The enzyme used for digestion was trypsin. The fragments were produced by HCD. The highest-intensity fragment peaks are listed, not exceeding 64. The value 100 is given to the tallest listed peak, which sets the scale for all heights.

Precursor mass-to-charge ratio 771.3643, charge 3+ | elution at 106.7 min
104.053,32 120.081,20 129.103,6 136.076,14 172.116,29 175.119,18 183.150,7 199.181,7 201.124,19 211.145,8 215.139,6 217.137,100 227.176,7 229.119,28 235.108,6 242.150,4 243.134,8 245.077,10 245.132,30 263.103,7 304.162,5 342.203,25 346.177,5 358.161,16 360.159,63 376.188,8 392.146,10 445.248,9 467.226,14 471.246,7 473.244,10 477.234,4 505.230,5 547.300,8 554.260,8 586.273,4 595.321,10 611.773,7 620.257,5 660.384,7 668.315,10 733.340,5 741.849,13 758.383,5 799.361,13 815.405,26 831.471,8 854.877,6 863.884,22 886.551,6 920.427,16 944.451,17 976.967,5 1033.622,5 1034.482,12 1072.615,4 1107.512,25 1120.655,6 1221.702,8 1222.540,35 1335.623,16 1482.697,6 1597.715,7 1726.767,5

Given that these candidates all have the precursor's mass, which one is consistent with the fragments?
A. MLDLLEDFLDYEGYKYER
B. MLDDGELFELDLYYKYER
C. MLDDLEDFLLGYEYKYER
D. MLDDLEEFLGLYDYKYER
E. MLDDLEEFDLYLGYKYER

Answer: A (MLDLLEDFLDYEGYKYER). b and y ions matched: 25 for A, 9 for B, 11 for C, 9 for D and 10 for E.

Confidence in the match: 99%
Assignments:
* 175.119 = y1
* 304.162 = y2
* 467.226 = y3
* 595.321 = y4
* 758.383 = y5
* 815.405 = y6
* 944.451 = y7
* 1107.512 = y8
* 554.260 = y8²⁺
* 1222.540 = y9
* 611.773 = y9²⁺
* 1335.623 = y10
* 668.315 = y10²⁺
* 1482.697 = y11
* 741.849 = y11²⁺
* 1597.715 = y12
* 799.361 = y12²⁺
* 1726.767 = y13
* 863.884 = y13²⁺
* 920.427 = y14²⁺
* 976.967 = y15²⁺
* 1034.482 = y16²⁺
* 245.132 = b2
* 360.159 = b3
* 473.244 = b4
* 733.340 = y11-NH3²⁺
* 854.877 = y13-H2O²⁺
* 217.137 = a2
* 445.248 = a4
* 199.181 = internal-LL-CO
* 201.124 = internal-LD-CO
* 215.139 = internal-LE-CO
* 227.176 = internal-LL
* 229.119 = internal-LD
* 235.108 = internal-DF-CO
* 243.134 = internal-LE
* 245.077 = internal-ED
* 263.103 = internal-DF
* 342.203 = internal-LDL
* 358.161 = internal-LED
* 376.188 = internal-DFL
* 392.146 = internal-EDF
* 471.246 = internal-DLLE
* 505.230 = internal-LEDF
* 104.053 = imm. M
* 120.081 = imm. F
* 136.076 = imm. Y